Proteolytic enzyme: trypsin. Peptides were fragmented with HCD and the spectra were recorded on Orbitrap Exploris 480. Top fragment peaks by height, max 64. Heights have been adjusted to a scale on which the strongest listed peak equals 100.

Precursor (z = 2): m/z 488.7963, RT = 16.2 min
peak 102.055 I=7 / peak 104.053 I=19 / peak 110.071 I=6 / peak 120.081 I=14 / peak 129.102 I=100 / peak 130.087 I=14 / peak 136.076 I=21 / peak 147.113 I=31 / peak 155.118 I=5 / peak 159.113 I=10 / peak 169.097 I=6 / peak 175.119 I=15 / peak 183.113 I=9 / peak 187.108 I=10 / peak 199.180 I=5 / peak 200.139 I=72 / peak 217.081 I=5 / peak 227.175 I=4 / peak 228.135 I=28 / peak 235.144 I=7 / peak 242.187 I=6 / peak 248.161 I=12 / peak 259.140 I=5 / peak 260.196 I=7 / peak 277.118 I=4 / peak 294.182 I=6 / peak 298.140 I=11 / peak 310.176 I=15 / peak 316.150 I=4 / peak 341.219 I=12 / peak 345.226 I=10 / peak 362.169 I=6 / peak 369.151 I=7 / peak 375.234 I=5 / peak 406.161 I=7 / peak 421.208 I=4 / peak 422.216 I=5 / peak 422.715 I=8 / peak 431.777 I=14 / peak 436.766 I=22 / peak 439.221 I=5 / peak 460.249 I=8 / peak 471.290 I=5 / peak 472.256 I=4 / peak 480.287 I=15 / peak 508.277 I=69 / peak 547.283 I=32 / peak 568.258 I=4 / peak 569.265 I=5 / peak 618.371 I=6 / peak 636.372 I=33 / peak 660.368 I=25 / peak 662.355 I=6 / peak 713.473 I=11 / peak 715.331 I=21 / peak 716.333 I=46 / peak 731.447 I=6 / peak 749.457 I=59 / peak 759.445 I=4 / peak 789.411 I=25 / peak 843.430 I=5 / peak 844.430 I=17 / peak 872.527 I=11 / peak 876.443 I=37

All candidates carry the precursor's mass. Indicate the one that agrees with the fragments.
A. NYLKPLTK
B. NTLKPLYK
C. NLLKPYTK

Answer: C, NLLKPYTK.

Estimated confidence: confident
Explained peaks:
129.102,y1-H2O
200.139,a2
508.277,y4
749.457,y6
636.372,y5
147.113,y1
228.135,b2
136.076,imm Y
310.176,y5-NH3++
480.287,parent-NH3++
431.777,y7++
130.087,y1-NH3
248.161,y2
341.219,b3
242.187,internal LK
362.169,internal PYT
731.447,y6-H2O
375.234,y6++
199.180,internal LL-CO
227.175,internal LL